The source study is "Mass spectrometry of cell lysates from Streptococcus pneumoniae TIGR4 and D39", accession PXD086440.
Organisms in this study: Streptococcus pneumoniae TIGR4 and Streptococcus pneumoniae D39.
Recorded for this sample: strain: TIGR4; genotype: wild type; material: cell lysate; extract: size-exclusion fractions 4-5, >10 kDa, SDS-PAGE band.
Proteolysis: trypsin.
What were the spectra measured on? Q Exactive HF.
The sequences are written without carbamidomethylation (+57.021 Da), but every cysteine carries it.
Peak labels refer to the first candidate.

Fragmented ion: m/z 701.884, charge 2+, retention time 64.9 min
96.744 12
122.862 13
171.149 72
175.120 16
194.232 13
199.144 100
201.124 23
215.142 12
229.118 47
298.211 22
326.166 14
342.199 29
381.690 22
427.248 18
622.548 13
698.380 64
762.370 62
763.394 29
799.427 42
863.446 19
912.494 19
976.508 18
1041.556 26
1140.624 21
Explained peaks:
175.120 → y1 +R
762.370 → y6
381.690 → y6++
863.446 → y7 +T
976.508 → y8 +L
199.144 → b2 +VV
298.211 → b3 +V
427.248 → b4 +E
698.380 → y6-CH4SO
799.427 → y7-CH4SO
1041.556 → y9-CH4SO
1140.624 → y10-CH4SO
171.149 → a2
201.124 → VE-CO internal
229.118 → VE internal
342.199 → VEL internal
Peptide matches: {"VVVELTPETM(+15.99)LR": "99%"}
Mods: oxidation on M10; Bond coverage: 6 of 11; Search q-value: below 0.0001; Protein: 4-hydroxy-tetrahydrodipicolinate synthase (dapA, Q04KR9)